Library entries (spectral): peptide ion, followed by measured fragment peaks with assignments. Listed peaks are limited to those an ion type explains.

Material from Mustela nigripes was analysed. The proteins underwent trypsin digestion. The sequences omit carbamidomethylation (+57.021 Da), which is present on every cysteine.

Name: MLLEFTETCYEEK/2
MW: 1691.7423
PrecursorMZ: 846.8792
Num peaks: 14
215.140 19 int(LE-28)
217.137 100 a2
243.136 22 int(LE)
245.133 77 b2
277.117 23 int(EF)
358.216 26 b3
568.260 16 y4
728.288 24 y5
829.323 29 y6
958.395 19 y7
1059.431 40 y8
1206.499 53 y9
1335.553 49 y10
1448.638 21 y11
Est. probability: 0.99

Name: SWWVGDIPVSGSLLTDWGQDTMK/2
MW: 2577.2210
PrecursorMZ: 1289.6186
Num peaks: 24
246.124 7 a2
258.162 7 int(WV-28)
274.119 30 b2
286.154 6 int(WV)
458.200 16 int(WVGD)
460.197 31 b3
559.264 9 b4
679.310 13 y6
713.305 6 b6-18
731.308 10 b6
865.387 31 y7
980.417 13 y8
1081.457 15 y9
1194.552 12 y10
1307.637 5 y11
1394.664 5 y12
1451.680 11 y13
1538.706 20 y14
1637.776 5 y15
1716.849 11 y16-18
1717.819 6 y16-17
1734.844 100 y16
1847.931 6 y17
2019.967 16 y19
Est. probability: 0.99